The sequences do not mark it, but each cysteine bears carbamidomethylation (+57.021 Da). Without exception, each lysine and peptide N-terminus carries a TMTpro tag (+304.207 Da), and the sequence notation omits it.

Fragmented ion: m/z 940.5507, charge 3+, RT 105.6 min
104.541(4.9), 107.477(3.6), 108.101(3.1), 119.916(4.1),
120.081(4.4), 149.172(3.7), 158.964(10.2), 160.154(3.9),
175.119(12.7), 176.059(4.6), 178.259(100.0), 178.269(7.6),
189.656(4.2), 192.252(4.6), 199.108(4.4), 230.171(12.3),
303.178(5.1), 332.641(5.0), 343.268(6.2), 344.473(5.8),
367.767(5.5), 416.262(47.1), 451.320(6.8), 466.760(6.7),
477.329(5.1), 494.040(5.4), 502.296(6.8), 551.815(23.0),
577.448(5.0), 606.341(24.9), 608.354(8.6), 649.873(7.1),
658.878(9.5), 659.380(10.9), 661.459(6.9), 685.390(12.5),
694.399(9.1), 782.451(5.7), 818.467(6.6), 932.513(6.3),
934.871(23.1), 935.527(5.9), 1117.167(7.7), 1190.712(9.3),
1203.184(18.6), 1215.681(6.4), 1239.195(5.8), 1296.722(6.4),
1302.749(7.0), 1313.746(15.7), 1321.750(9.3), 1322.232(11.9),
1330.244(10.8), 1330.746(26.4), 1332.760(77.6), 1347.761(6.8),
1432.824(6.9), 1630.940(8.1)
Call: REVENVAITALEGLKGDLAGR
Reliability: 99%
PTMs: only the fixed ones; Theoretical neutral mass: 2818.6162 Da; Mass error: +5.0 ppm; Share of listed intensity explained: 30%; Backbone bonds with an ion: 10 of 20; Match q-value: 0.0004; Measured neutral mass: 2818.630 Da
Assignments: {"175.119": "y1", "303.178": "y3", "416.262": "y4", "466.760": "b5²⁺", "502.296": "y7-NH3²⁺", "551.815": "b7²⁺", "608.354": "b8²⁺", "649.873": "b9-H2O²⁺", "658.878": "b9²⁺", "659.380": "b9²⁺+i", "685.390": "b10-H2O²⁺", "694.399": "b10²⁺", "818.467": "b4", "932.513": "b5", "934.871": "prec-NH3³⁺", "1190.712": "y9", "1302.749": "y10-NH3"}

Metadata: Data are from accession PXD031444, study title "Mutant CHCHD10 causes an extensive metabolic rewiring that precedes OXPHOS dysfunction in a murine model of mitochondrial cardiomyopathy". Biological source: Mus musculus. Experimental condition: material: heart. Protease for the digest: trypsin. MS/MS on Orbitrap Fusion Lumos, fragmentation by HCD.